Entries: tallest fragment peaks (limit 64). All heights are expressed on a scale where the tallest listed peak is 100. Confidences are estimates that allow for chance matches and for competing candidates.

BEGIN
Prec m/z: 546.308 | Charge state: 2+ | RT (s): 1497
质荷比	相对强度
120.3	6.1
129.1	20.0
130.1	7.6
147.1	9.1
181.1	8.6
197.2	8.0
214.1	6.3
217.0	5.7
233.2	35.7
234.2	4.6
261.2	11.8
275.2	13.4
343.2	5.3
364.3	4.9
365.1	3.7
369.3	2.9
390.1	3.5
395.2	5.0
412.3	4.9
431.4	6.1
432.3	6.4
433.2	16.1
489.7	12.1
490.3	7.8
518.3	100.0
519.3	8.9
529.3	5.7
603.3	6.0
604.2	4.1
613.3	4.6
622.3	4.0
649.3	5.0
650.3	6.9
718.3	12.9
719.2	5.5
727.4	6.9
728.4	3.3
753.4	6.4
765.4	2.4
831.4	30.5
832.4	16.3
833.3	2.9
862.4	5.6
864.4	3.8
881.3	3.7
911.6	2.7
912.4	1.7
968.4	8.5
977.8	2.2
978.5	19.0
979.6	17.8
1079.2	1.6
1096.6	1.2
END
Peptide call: IFLDNVDKK, probability 99%
Formula: C50H82N12O15 | Calculated mass: 1090.6023 Da | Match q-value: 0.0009 | Species: Xenopus laevis | Observed mass: 1090.601 Da
Ions assigned: 147.1 [y1+] | 275.2 [y2+] | 390.1 [y3+] | 718.3 [y6+] | 831.4 [y7+] | 978.5 [y8+] | 489.7 [y8++] | 261.2 [b2+] | 129.1 [y1-H2O+] | 233.2 [a2+] | 719.2 [y6+ isotope] | 832.4 [y7+ isotope]

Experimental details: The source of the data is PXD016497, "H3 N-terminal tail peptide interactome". The origin of the sample is Xenopus laevis. The sample was digested using trypsin. Tandem mass spectra were obtained on Orbitrap Fusion by means of HCD fragmentation. Fragments were measured at unit resolution, so match them within 0.5 m/z.